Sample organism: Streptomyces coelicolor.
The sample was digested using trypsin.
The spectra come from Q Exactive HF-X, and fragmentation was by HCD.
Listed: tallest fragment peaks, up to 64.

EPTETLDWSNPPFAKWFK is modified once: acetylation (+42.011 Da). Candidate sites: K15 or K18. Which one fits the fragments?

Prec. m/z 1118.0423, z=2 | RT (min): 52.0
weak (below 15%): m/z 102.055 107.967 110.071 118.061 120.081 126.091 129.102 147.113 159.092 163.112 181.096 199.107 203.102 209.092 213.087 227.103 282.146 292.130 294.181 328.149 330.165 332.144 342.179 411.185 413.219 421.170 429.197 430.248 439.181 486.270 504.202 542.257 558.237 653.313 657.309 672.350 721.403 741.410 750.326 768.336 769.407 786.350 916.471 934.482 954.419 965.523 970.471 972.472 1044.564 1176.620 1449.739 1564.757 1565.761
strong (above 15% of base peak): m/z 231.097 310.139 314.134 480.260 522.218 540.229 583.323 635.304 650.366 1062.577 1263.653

K15 carries the modification: EPTETLDWSNPPFAK(ac)WFK. There is a fit between y1 at 147.113, y2 at 294.181 and y3 at 480.260 and K15, and none between y1 at 147.113, y2 at 294.181 and y3 at 480.260 and K18.

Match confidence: firm, 99%
Fragment annotation:
y1	147.113
y2	294.181
y3	480.260
y4	650.366
y5	721.403
y7	965.523
y8	1062.577
y9	1176.620
y10	1263.653
y11	1449.739
y12	1564.757
b2	227.103
b3	328.149
b5	558.237
b7	786.350
y1-H2O	129.102
b2-H2O	209.092
b3-H2O	310.139
b4-H2O	439.181
b5-H2O	540.229
b6-H2O	653.313
b7-H2O	768.336
b8-H2O	954.419
a1	102.055
a2	199.107
int TE-CO	203.102
int TE-H2O	213.087
int TE	231.097
int TET-H2O	314.134
int TLD	330.165
int TET	332.144
int PPF	342.179
int PPFA	413.219
int PTET	429.197
int PFAK(ac)	486.270
int PPFAK(ac)	583.323
int PTETLD	657.309
int PFAK(ac)W	672.350
int PPFAK(ac)W	769.407
Imm-F	120.081
Imm-K(ac)-NH3	126.091
Imm-W	159.092
y12 M+1	1565.761